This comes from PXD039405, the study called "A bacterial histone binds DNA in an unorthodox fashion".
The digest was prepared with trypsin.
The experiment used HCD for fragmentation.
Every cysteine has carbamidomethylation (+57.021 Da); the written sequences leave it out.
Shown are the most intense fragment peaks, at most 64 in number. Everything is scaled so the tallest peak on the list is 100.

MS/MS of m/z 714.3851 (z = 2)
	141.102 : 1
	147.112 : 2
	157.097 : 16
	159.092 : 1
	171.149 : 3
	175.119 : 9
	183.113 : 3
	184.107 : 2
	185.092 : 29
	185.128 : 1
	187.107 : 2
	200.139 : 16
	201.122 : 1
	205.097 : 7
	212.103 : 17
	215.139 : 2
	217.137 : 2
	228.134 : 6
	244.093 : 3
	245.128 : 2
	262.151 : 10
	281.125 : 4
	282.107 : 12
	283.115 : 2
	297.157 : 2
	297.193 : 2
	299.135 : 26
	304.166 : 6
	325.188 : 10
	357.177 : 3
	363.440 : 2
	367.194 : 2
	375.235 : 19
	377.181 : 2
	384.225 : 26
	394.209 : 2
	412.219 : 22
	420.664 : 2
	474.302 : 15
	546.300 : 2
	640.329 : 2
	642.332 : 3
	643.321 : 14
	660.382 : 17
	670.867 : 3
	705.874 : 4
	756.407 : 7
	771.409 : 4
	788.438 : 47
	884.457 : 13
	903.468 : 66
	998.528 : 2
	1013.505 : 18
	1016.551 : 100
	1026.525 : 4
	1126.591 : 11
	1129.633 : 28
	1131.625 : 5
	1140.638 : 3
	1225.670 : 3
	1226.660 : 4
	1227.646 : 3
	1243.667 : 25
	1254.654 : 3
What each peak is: 175.12: y1 +R, 262.15: y2 +S, 375.24: y3 +L, 474.30: y4 +V, 660.38: y5 +W, 788.44: y6 +Q, 903.47: y7 +D, 1016.55: y8 +L, 1129.63: y9 +I, 1243.67: y10 +N, 670.87: y11 2+ +P, 185.09: b2 +SP, 299.14: b3 +N, 412.22: b4 +I, 640.33: b6 +LD, 771.41: y6-NH3, 1225.67: y10-H2O, 1226.66: y10-NH3, 281.13: b3-H2O, 282.11: b3-NH3, 394.21: b4-H2O, 157.10: a2, 384.23: a4, 705.87: parent-NH3 2+, 183.11: int. LS-H2O, 184.11: int. PN-CO, 200.14: int. NI-CO, 201.12: int. LS, 212.10: int. PN, 228.13: int. NI, 244.09: int. DQ, 325.19: int. PNI, 357.18: int. LDQ, 159.09: immonium W
Candidate: SPNILDQWVLSR - 99%
Modified residues: none
Molecular formula: C64H102N18O19
Calculated monoisotopic mass: 1426.7569 Da
Error: -0.9 ppm
Matched intensity: 81%
Cleavages seen: 11 of 11
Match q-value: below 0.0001
Observed mass: 1426.756 Da
Residues whose order the peaks leave open: none
Likely co-fragmented peptide: FGVLEQISFAYR [z=2] - 205.10: b2, 304.17: b3, 643.32: y5, 756.41: y6, 884.46: y7, 1013.51: y8, 1126.59: y9